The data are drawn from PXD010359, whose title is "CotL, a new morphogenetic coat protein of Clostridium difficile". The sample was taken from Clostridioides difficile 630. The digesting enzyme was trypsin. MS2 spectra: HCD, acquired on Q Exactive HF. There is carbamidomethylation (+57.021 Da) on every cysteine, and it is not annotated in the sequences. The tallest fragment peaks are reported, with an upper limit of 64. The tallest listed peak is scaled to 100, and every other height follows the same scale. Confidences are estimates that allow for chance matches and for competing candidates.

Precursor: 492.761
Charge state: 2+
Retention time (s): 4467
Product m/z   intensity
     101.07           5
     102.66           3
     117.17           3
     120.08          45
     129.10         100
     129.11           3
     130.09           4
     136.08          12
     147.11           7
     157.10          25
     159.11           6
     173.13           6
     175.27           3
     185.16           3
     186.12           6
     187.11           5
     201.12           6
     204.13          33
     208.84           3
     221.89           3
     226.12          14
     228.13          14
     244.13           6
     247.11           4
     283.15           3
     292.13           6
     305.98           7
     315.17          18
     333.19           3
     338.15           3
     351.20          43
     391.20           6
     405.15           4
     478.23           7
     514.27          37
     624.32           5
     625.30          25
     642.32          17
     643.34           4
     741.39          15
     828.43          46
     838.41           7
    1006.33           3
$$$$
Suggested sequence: [+43.0058]-LSVQYFGK [high, 90%]
Mods: carbamylation on the N-terminus; Calculated mass: 983.5076 Da; Cleavages seen: 7 of 7; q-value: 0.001; Measured neutral mass: 983.507 Da; Order not fixed by the main ion series: none
Peak labels: imm(Q) = 101.07, imm(F) = 120.08, a1 = 129.10, y1-17 = 130.09, imm(Y) = 136.08, y1 = 147.11, b1 = 157.10, y2-18 = 186.12, y2-17 = 187.11, y2 = 204.13, b2-18 = 226.12, internal-VQ = 228.13, b2 = 244.13, internal-QY = 292.13, internal-SVQ = 315.17, y3 = 351.20, internal-VQY = 391.20, y4 = 514.27, y5-17 = 625.30, y5 = 642.32, y6 = 741.39, y7 = 828.43, b7 = 838.41